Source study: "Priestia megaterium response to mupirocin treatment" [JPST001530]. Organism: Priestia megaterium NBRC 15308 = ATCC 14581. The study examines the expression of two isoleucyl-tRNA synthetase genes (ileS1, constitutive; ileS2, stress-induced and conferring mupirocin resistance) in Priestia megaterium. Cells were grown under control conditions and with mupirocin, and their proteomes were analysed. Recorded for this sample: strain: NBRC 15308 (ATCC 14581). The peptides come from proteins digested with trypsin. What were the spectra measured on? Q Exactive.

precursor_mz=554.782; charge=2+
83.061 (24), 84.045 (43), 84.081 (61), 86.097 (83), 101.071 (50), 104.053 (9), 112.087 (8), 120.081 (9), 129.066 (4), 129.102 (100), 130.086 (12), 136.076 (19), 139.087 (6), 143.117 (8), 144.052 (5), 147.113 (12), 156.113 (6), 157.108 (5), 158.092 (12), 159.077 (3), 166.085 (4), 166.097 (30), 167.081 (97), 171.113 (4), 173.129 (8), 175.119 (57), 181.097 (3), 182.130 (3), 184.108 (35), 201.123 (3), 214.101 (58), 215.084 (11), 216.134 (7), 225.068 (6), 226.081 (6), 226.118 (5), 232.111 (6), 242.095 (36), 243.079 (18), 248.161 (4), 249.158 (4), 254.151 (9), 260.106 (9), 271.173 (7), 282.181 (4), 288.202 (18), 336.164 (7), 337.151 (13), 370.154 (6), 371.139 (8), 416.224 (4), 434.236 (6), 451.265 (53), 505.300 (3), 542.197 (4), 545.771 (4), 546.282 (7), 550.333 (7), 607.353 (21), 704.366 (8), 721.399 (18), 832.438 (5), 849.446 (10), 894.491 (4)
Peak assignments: y1 +R (175.12) | y2 +I (288.20) | y3 +Y (451.27) | y4 +V (550.33) | y5 +G (607.35) | y6 +N (721.40) | y7 +Q (849.45) | b2 +QM (260.11) | y1-H2O (157.11) | y1-NH3 (158.09) | y2-NH3 (271.17) | y3-NH3 (434.24) | y6-NH3 (704.37) | y7-NH3 (832.44) | b2-H2O (242.10) | b2-NH3 (243.08) | b3-H2O (370.15) | b3-NH3 (371.14) | b5-NH3 (542.20) | a1 (101.07) | a2 (232.11) | p-H2O++ (545.77) | Q-NH3 immonium (84.05) | L/I immonium (86.10) | M immonium (104.05) | R-NH3 immonium (112.09) | Y immonium (136.08)
Proposed peptide: QMQNGVYIR
Estimated confidence: 0.99
Mods: none
Elemental formula: C47H77N15O14S
Matched intensity: 47%
Cleavages seen: 7 of 8
Measured neutral mass: 1107.549 Da